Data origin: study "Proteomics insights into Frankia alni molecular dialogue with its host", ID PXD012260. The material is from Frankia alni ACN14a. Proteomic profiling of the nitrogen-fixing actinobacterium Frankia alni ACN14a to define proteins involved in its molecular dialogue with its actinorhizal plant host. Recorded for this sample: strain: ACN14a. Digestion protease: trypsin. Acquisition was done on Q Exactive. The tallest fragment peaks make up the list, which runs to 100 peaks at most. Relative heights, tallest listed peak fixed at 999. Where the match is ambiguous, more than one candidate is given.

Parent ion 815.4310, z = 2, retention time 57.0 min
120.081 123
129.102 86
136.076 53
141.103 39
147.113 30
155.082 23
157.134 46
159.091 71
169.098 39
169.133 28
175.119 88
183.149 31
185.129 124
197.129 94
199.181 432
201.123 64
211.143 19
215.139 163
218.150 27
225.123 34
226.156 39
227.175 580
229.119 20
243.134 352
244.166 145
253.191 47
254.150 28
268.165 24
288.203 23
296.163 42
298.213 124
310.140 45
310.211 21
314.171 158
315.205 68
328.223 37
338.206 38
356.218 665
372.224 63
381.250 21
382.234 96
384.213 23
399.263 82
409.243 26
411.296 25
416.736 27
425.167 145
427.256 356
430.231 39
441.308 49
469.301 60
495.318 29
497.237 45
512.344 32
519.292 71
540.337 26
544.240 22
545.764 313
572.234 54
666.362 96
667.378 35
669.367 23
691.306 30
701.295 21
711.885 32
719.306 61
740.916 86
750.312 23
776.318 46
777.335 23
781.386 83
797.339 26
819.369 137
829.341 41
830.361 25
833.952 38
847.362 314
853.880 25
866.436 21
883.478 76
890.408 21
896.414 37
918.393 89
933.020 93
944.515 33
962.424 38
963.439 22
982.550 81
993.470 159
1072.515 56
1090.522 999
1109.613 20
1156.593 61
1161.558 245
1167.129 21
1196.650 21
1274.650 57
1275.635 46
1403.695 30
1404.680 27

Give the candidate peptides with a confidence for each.
ILEIAPPDDFFGAPK (prob. 99%)

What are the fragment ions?
y1	147.113
y2	244.166
y3	315.205
y4	372.224
y5	519.292
y6	666.362
y7	781.386
y8	896.414
y9	993.470
y9^2	497.237
y10	1090.522
y10^2	545.764
y11	1161.558
y12	1274.650
y13	1403.695
b2	227.175
b3	356.218
b4	469.301
b5	540.337
y1-H2O	129.102
y2-H2O	226.156
y10-H2O	1072.515
b3-H2O	338.206
a2	199.181
a3	328.223
a4	441.308
a5	512.344
int AP-CO	141.103
int IA-CO	157.134
int AP	169.098
int IA	185.129
int LE-CO	215.139
int LE-H2O	225.123
int LE	243.134
int EIA-H2O	296.163
int PPD	310.140
int EIA	314.171
int PPDD	425.167
int LEIA	427.256
int PPDDF	572.234
int PPDDFF	719.306
F immonium	120.081

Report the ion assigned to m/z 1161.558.
m/z 1161.558 is due to y11, that is, the last 11 residues (APPDDFFGAPK), charge 1+.

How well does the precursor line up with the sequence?
The theoretical value, m/z 815.4298, yields a relative error of +1.5 ppm.

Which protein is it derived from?
ABC-type polar-amino-acid transporter (gluA, Q0RDX1), residues 216 to 230.